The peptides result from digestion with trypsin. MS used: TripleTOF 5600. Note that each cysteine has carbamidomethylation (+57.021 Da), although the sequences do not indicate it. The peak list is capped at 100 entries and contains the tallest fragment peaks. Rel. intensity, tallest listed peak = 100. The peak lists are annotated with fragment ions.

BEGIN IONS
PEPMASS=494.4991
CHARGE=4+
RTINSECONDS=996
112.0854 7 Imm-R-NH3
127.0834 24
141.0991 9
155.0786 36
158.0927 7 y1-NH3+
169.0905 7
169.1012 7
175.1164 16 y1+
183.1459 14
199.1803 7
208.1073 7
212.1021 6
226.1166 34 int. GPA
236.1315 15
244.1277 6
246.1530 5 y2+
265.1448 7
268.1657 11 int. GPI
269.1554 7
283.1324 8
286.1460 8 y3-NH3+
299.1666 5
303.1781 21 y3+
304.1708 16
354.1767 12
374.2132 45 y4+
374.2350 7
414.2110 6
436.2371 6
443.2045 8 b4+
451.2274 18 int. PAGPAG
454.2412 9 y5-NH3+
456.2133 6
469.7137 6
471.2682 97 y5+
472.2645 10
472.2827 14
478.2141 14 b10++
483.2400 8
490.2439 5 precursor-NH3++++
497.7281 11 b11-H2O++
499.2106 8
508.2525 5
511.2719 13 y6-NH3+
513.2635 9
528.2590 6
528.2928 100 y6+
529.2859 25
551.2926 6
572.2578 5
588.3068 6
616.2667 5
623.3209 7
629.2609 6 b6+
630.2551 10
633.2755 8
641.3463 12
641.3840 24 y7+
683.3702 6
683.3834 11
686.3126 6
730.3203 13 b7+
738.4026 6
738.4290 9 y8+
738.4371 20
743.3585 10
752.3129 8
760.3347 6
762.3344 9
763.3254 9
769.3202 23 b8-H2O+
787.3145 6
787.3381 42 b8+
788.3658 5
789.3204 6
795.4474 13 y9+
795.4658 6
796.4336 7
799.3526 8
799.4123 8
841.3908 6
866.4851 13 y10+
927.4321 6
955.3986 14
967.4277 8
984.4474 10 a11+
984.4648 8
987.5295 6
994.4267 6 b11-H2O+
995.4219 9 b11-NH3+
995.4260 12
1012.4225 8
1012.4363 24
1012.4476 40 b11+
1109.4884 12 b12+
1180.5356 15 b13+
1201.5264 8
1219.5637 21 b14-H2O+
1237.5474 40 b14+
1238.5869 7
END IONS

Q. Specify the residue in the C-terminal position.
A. Arginine (R)

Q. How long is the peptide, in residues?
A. It has 22 residues.

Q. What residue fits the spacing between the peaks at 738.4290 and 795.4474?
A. Delta = 57.0184; match: glycine (G) (residue mass 57.0215).

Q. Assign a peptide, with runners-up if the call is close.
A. NGDRGETGPAGPAGPIGPAGAR
Estimated probability: 0.99

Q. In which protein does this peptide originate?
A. Collagen alpha-1(I) chain (Col1a1, P11087), residues 1052 to 1073.

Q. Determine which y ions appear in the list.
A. y1, y2, y3, y4, y5, y6, y7, y8, y9 and y10.

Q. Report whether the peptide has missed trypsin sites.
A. n = 1; after R4.

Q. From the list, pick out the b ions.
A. b4, b6, b7, b8, b10, b11, b12, b13 and b14.